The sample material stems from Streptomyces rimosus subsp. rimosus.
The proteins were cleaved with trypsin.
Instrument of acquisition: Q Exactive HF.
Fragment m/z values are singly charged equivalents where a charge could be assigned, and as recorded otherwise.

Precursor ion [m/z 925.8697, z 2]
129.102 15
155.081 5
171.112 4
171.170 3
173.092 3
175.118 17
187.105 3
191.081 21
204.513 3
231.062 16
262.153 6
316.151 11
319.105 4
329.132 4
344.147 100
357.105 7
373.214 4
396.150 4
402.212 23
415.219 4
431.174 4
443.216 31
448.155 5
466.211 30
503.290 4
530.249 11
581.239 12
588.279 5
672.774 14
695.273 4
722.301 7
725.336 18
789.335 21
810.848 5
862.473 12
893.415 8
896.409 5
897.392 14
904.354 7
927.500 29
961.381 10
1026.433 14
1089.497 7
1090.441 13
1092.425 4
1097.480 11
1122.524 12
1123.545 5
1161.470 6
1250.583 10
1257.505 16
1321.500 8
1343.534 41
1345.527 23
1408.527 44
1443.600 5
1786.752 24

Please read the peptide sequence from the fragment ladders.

Precursor at m/z 925.8697 and 2+, hence neutral mass 1849.725 Da.

y ions: C-terminus first, starting mass water plus a proton (19.018):
y1 175.118: +156.100 = R
y ion 466.211: +291.093 = a gap that this step does not resolve
y ion 581.239: +115.028 = D
y ion 789.335: +208.096 = perhaps A + H (order unknown)
y ion 904.354: +115.019 = possibly D
y ion 961.381: +57.027 = G
y ion 1090.441: +129.060 = E
y ion 1161.470: +71.029 = A
y ion 1321.500: +160.030 = C(+57.02)
y ion 1408.527: +87.027 = S
MH+ minus the last y ion: 442.21 = a gap that this step does not resolve

b series, read from the N-terminus, starting from a proton (1.007):
b2 231.062: +230.055 = possibly D + D
b3 344.147: +113.085 = L/I
b4 443.216: +99.069 = V
b5 530.249: +87.033 = S

Together the steps give {230.055}LVSC(cam)AEG{115.019}{208.096}D{291.093}R, with each open stretch written as its mass. Any L could be I.

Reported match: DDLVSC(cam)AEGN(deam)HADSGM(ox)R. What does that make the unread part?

Gap 230.055 -> DD (230.054)
Gap 115.019 -> N(deam) (115.027)
Gap 208.096 -> HA (208.096)
Gap 291.093 -> SGM(ox) (291.089)
Its calculated mass is 1849.721 Da, and the precursor gives 1849.725.

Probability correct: 0.99
Peaks accounted for: y1+ 175.118 | b2+ 231.062 | a3+ 316.151 | b3+ 344.147 | y4-CH4SO+ 402.212 | a4+ 415.219 | b4+ 443.216 | int SC(cam)AE 448.155 | y4+ 466.211 | b5+ 530.249 | y5+ 581.239 | y6-CH4SO+ 588.279 | y7-CH4SO+ 725.336 | y7+ 789.335 | y15++ 810.848 | y8+ 904.354 | y9+ 961.381 | y10-CH4SO+ 1026.433 | y10+ 1090.441 | y11+ 1161.470 | y12-CH4SO+ 1257.505 | y12+ 1321.500 | y13+ 1408.527 | y14-CH4SO+ 1443.600